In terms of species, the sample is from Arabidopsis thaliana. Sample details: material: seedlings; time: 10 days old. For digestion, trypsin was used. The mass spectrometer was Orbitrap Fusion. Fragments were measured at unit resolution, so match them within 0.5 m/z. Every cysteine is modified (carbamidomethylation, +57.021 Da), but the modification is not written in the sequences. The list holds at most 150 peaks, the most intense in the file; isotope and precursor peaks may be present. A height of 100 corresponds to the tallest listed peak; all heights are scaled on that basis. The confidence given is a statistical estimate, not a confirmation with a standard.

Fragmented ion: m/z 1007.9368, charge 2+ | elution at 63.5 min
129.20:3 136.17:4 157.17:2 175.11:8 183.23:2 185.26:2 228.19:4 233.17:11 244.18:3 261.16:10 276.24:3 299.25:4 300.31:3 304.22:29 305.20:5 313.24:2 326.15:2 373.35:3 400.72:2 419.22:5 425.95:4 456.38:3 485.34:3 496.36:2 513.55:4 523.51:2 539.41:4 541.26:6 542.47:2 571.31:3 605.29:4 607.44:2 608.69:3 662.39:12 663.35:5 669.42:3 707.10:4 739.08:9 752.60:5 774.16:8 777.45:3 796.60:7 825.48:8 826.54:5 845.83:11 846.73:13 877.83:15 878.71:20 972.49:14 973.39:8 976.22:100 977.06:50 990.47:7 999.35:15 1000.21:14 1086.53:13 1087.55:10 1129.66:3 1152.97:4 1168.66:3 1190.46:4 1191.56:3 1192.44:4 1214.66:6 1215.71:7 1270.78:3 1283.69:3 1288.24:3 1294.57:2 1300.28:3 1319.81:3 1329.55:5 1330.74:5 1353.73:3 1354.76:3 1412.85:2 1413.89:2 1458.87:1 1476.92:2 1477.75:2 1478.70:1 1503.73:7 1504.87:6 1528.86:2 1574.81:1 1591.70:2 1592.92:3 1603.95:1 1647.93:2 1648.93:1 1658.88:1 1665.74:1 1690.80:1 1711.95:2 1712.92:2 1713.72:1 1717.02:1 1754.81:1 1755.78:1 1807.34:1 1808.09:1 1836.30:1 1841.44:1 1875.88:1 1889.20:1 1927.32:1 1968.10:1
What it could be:
  FIYDM(+15.99)DKNFYGWDER: 0.99
PTMs: oxidation on M5
Chemical formula: C93H123N21O28S
Precursor mass error: +1.2 ppm
Explained intensity: 34%
Source protein: Acetyl-coenzyme A carboxylase carboxyl transferase subunit beta, chloroplastic (accD, P56765)
Location: 41-55
Organism: Arabidopsis thaliana
Measured neutral mass: 2013.859 Da
Peak identities:
136.17	immonium Y
157.17	y1-H2O
175.11	y1
233.17	a2
244.18	b2-NH3
261.16	b2
304.22	y2
419.22	y3
539.41	b4
605.29	y4
662.39	y5
663.35	y5 iso1
739.08	y11(2+)
796.60	y12(2+)
825.48	y6
826.54	y6 iso1
877.83	y13(2+)
972.49	y7
973.39	y7 iso1
1086.53	y8
1087.55	y8 iso1
1190.46	b9
1191.56	b9 iso1
1214.66	y9
1329.55	y10
1330.74	y10 iso1
1353.73	b10